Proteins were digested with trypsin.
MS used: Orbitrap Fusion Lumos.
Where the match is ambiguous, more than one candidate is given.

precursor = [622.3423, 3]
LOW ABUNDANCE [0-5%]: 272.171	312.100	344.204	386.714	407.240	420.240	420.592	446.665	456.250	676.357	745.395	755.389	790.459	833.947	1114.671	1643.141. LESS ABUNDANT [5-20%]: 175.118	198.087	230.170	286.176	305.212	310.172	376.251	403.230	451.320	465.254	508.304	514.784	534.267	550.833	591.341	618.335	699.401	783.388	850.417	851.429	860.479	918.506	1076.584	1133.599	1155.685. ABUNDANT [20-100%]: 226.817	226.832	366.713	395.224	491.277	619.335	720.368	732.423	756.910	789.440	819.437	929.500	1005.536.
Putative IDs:
- [+304.2071]-ADQLGASVVVSMVER (high, 99%)
Modifications: a TMTpro tag on the N-terminus | Chemical formula: C73[13C]7H138N20[15N]2O26S | Precursor mass error: +0.1 ppm | Bond coverage: 12 of 14 | Observed mass: 1864.005 Da
Matched peaks: 175.118: y1; 403.230: y3; 534.267: y4; 720.368: y6; 819.437: y7; 918.506: y8; 1005.536: y9; 1076.584: y10; 1133.599: y11; 745.395: y14^2; 376.251: b1; 491.277: b2; 619.335: b3; 732.423: b4; 789.440: b5; 860.479: b6; 929.500: b7-H2O; 591.341: a3; 286.176: internal SVV; 305.212: intact tag